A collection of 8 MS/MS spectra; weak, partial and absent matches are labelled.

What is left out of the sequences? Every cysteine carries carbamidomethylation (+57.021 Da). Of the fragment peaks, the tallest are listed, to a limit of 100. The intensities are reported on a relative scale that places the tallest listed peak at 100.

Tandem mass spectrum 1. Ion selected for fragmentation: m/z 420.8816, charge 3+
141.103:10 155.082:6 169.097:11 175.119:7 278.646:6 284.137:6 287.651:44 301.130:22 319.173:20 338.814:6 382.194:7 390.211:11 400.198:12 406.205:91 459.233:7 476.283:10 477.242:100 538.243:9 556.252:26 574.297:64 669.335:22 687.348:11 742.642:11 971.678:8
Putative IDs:
1. VYHSSLPASGRS - high
Ions assigned:
- 141.103: int(PA-CO)
- 169.097: int(PA)
- 278.646: y6-H2O^2+
- 287.651: y6^2+
- 301.130: int(YH)
- 319.173: y3
- 400.198: b3
- 406.205: y4
- 459.233: y5-H2O
- 477.242: y5
- 556.252: b5-H2O
- 574.297: y6
- 669.335: b6-H2O
- 687.348: b6

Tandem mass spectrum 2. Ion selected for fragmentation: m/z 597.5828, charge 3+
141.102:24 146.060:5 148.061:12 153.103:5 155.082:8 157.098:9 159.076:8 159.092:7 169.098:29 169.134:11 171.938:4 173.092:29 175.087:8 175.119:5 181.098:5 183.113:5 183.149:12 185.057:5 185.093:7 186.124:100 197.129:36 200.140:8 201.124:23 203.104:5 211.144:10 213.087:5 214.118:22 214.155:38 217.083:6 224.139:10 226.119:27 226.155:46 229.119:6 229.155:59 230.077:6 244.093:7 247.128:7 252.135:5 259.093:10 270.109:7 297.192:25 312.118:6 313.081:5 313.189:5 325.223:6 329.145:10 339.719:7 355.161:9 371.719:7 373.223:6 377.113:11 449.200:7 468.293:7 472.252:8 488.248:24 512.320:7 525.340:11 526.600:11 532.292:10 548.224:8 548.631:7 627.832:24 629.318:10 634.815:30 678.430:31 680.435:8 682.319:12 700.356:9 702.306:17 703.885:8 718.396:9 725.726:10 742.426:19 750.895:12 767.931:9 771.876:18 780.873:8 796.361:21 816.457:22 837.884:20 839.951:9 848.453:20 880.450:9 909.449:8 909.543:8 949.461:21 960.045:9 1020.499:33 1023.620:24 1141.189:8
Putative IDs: unidentified

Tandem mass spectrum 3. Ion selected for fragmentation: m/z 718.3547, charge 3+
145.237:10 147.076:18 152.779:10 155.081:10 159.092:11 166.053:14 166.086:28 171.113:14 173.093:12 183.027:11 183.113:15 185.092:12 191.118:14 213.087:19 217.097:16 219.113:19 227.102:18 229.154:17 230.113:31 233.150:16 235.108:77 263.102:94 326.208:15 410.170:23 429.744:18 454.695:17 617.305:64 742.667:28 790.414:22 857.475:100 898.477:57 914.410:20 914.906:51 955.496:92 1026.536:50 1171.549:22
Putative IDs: unidentified

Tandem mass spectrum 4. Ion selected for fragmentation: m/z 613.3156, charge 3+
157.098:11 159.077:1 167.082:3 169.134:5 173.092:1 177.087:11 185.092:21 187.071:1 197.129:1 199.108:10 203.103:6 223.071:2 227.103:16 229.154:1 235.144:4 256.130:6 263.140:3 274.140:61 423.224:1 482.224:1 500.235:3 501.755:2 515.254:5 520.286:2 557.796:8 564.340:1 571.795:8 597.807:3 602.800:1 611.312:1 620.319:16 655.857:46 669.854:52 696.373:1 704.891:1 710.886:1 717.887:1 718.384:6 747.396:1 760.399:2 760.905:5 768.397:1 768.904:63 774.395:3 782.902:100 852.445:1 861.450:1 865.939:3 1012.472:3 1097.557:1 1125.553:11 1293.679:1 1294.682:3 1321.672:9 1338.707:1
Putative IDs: no reliable match

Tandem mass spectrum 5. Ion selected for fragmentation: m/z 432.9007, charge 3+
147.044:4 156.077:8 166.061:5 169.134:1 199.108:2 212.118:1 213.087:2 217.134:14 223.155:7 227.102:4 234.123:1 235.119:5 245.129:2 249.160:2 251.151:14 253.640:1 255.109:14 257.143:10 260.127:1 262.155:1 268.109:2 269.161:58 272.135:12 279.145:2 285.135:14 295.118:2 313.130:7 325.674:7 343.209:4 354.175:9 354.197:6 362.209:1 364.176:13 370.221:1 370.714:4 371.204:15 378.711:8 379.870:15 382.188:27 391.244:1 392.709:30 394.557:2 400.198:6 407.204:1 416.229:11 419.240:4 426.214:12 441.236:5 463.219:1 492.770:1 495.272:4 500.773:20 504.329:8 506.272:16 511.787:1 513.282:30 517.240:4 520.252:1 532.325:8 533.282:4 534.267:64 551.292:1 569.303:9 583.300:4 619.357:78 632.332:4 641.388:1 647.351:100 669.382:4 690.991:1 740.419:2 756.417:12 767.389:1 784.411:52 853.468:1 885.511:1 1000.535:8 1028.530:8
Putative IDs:
1. DRVYIHPFHL - high
Ions assigned:
- 217.134: int(PF-CO)
- 235.119: int(HP)
- 245.129: int(PF)
- 251.151: y2-H2O
- 255.109: b2-NH3
- 257.143: y4^2+
- 269.161: y2
- 272.135: b2
- 285.135: int(FH)
- 325.674: y5^2+
- 343.209: a3
- 354.175: b3-NH3
- 371.204: b3
- 382.188: int(HPF)
- 392.709: b6^2+
- 394.557: y9^3+
- 416.229: y3
- 419.240: int(RVY)
- 441.236: b7^2+
- 495.272: y4-H2O
- 506.272: a4
- 513.282: y4
- 517.240: b4-NH3
- 532.325: int(RVYI)
- 534.267: b4
- 583.300: b9^2+
- 619.357: a5
- 647.351: b5
- 756.417: a6
- 767.389: b6-NH3
- 784.411: b6
- 1000.535: a8
- 1028.530: b8

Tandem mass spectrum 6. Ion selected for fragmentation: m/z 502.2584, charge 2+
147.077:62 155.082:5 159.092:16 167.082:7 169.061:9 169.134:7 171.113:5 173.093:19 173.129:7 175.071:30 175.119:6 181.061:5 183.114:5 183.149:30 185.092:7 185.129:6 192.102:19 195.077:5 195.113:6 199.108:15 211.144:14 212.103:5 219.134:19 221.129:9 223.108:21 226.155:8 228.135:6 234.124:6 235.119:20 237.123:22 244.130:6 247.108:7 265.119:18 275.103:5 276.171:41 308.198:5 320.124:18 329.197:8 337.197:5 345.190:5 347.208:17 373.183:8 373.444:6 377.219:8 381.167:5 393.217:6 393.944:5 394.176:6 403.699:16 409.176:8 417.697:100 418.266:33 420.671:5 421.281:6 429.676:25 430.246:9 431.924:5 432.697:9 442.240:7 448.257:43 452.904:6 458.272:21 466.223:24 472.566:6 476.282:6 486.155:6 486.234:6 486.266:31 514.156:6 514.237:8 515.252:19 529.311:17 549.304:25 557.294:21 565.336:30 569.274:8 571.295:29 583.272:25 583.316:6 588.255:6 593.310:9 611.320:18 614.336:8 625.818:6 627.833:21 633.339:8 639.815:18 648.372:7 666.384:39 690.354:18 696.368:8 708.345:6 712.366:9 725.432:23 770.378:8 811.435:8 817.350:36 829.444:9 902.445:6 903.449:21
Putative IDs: unassigned

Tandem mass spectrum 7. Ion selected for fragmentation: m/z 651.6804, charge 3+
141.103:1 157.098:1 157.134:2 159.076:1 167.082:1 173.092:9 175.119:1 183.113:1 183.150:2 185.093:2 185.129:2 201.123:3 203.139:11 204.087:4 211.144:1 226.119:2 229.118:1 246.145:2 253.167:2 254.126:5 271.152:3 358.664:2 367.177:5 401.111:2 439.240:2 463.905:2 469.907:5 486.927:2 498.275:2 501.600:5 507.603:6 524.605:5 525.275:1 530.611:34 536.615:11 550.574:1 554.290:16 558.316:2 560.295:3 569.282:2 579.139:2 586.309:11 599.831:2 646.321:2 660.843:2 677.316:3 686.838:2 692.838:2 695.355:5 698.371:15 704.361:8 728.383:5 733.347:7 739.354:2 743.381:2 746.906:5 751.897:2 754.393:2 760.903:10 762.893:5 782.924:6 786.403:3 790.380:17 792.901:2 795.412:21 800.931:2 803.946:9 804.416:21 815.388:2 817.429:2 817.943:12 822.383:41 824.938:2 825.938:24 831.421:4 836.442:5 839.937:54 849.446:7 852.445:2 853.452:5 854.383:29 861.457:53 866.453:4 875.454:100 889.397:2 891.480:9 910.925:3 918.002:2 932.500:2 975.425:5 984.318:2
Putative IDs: not identified

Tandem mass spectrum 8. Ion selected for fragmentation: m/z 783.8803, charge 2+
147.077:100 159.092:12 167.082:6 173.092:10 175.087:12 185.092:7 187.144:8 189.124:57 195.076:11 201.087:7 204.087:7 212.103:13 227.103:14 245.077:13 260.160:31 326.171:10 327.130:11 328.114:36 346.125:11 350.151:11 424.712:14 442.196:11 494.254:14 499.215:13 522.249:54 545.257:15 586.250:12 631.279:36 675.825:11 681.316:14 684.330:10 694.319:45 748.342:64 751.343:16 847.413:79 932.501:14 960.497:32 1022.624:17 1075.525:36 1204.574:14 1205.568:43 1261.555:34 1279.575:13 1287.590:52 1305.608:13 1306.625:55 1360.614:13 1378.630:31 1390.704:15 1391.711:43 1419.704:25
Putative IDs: unidentified

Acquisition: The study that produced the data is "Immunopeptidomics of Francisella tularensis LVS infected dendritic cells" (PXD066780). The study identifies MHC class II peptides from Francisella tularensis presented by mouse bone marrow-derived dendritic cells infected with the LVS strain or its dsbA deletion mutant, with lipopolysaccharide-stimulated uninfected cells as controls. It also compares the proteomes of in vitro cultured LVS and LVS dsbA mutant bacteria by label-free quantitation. MHC-II (I-Ab) complexes were immunoprecipitated with Y-3P antibody, acid-eluted and cleaned by SCX and C18 solid-phase extraction. Bacterial pellets were lysed in SDC and digested with Lys-C/trypsin. Nano-LC C18 reversed phase with positive-mode HCD DDA on a Q Exactive. No enzymatic digestion preceded the measurement of these peptides. Tandem mass spectra were obtained on Q Exactive.